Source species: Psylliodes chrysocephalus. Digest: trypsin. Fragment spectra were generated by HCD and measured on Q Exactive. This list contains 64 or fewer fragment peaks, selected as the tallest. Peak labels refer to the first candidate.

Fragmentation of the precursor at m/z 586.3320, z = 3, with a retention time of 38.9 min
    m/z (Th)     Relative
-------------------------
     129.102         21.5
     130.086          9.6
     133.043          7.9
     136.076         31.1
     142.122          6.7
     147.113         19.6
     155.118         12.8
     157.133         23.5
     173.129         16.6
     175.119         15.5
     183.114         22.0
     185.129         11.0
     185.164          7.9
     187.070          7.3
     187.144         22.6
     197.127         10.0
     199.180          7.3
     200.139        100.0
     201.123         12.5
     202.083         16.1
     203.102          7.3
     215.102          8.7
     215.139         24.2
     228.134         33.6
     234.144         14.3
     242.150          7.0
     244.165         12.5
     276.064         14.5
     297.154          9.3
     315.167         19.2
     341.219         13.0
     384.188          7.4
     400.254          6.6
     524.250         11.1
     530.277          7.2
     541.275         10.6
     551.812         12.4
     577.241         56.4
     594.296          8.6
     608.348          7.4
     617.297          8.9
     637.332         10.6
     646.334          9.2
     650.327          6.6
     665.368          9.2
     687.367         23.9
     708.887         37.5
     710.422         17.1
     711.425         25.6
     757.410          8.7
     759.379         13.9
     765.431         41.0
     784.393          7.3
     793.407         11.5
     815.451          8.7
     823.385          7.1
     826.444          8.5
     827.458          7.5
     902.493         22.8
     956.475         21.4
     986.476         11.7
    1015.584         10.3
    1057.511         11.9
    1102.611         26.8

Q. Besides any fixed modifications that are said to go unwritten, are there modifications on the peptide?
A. None.

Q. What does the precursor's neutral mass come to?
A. Result 1755.974 Da; calc: (m/z − 1.00728) × 3.

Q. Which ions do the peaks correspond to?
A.
y1	147.113
y2	234.144
y6	687.367
y8	902.493
y9	1015.584
y10	1102.611
y10^2+	551.812
y11^2+	608.348
y12^2+	665.368
y13^2+	708.887
y14^2+	765.431
b2	228.134
b3	341.219
y1-H2O	129.102
y1-NH3	130.086
a2	200.139
internal-ISN-H2O	297.154
internal-ISN	315.167

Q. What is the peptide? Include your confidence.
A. NLISNISISKPNELSK (99%)